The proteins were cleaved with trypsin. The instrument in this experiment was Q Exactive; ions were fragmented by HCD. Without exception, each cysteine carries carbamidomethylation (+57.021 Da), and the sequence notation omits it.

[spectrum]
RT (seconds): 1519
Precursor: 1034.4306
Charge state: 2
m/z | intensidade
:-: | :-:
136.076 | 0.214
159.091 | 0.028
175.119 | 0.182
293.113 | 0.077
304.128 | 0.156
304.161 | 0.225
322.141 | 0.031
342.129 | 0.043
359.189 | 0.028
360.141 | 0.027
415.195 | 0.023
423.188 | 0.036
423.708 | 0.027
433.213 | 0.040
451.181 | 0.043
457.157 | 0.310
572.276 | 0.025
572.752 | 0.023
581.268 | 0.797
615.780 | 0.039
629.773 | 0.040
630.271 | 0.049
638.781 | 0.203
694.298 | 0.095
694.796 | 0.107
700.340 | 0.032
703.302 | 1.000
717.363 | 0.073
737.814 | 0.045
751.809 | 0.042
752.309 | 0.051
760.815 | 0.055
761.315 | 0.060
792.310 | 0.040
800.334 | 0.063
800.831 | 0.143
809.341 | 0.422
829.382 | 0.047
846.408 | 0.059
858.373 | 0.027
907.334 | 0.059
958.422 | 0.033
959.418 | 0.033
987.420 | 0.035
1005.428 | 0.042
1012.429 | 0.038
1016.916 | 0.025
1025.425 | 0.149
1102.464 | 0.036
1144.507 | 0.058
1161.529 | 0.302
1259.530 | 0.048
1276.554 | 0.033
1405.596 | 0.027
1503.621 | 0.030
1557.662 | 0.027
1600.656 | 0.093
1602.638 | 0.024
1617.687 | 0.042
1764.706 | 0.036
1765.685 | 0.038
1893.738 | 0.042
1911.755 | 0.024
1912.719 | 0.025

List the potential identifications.
GTYEPDEDWEEQREER, confident, 99%

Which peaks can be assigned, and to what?
y1: 175.12
y2: 304.16
y5: 717.36
y6: 846.41
y8: 1161.53
y8(2+): 581.27
y9: 1276.55
y9(2+): 638.78
y10: 1405.60
y10(2+): 703.30
y11(2+): 760.82
y12: 1617.69
y12(2+): 809.34
b3: 322.14
b4: 451.18
b7: 792.31
b8: 907.33
b14: 1764.71
b15: 1893.74
y3-18: 415.20
y4-17: 572.28
y5-17: 700.34
y6-17: 829.38
y7-17: 958.42
y8-17: 1144.51
y8-17(2+): 572.75
y9-17: 1259.53
y9-18(2+): 629.77
y9-17(2+): 630.27
y10-18(2+): 694.30
y10-17(2+): 694.80
y11-18(2+): 751.81
y11-17(2+): 752.31
y12-17: 1600.66
y12-18(2+): 800.33
y12-17(2+): 800.83
b3-18: 304.13
a4: 423.19
precursor-18(2+): 1025.43
int. YE: 293.11
int. EPD: 342.13
int. PDED: 457.16
Imm-Y: 136.08
Imm-W: 159.09
y11(2+) M+1: 761.32
y7-17 M+1: 959.42

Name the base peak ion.
m/z 703.302 is assigned as y10(2+), that is, the last 10 residues (EDWEEQREER), charge 2+.

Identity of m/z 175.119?
At m/z 175.119: y1, corresponding to the last residue (R), charge 1+.